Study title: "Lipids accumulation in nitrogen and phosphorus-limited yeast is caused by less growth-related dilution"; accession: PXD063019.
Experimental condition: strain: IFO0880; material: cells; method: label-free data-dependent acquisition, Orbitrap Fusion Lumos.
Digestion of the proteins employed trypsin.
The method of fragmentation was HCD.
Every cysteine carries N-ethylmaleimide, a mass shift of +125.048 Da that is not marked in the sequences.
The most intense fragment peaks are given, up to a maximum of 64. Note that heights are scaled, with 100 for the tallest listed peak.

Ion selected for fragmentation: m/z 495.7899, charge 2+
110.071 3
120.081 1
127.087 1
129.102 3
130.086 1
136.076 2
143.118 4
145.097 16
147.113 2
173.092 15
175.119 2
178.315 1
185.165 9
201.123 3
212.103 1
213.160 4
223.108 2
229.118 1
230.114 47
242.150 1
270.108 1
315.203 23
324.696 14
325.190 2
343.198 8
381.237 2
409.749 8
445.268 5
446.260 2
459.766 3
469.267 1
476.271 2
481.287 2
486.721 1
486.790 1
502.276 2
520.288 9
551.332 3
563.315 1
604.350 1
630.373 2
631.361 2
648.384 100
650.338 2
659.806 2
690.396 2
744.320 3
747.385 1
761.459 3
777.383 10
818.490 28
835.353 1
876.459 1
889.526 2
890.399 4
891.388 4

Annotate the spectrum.
648.384 y5, 230.114 b3, 818.490 y7, 315.203 a4, 145.097 a2, 173.092 b2, 324.696 y5 2+, 409.749 y7 2+, 343.198 b4, 445.268 y8 2+, 551.332 y4, 129.102 y1-H2O, 147.113 y1, 630.373 y5-H2O, 889.526 y8, 502.276 int. PTFR, 631.361 y5-NH3, 381.237 y6 2+, 325.190 b4-H2O, 130.086 y1-NH3, 120.081 immonium F, 486.790 p-H2O 2+, 242.150 int. AGL, 212.103 b3-H2O

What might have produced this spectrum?
TAGLPTFRK
Estimated confidence: 99%

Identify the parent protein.
LEM3/CDC50 family protein (Rt10032_c18g6091, A0A511KRC5, Rhodotorula toruloides), residues 292 to 300; number of other genes with the same peptide: 2.

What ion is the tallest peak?
The peak at m/z 648.384 is assigned to y5, which represents the last 5 residues (PTFRK), charge 1+.

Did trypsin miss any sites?
Missed cleavage count: 1; located after R8.